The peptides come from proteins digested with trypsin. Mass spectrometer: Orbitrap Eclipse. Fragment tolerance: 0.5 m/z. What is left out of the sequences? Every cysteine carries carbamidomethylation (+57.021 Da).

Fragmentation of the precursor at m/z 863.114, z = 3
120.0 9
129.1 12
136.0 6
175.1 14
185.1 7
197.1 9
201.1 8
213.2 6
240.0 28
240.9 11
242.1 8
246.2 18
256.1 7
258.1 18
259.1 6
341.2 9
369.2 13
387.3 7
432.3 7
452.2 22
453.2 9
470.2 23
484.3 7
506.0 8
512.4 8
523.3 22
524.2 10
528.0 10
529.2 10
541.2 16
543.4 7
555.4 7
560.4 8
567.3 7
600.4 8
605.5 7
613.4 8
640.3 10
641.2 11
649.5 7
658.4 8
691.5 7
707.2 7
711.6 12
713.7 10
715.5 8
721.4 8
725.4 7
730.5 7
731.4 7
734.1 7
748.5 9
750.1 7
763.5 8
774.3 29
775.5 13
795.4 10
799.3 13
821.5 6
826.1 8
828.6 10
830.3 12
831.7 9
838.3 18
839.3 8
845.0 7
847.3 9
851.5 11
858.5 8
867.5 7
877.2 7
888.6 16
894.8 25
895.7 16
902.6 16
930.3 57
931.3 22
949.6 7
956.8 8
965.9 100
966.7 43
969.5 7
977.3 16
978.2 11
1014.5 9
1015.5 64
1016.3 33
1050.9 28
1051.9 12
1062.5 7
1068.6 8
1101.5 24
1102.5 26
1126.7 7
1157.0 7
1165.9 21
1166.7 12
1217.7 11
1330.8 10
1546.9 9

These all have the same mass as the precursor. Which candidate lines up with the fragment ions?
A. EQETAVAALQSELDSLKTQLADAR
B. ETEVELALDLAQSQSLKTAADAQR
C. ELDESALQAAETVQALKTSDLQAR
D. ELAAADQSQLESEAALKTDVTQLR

Choice A, EQETAVAALQSELDSLKTQLADAR.

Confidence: near certain
Explained peaks:
y1 175.1
y2 246.2
y4 432.3
y7 774.3
y8 902.6
y9 1015.5
y10 1102.5
y11 1217.7
y12 1330.8
y13(2+) 730.5
y14 1546.9
y15(2+) 838.3
y16(2+) 894.8
y17(2+) 930.3
y18(2+) 965.9
y20(2+) 1050.9
y21(2+) 1101.5
y22(2+) 1165.9
b2 258.1
b3 387.3
b6 658.4
b2-18 240.0
b3-18 369.2
b4-18 470.2
b5-18 541.2
b6-18 640.3
b6-17 641.2
y9+i 1016.3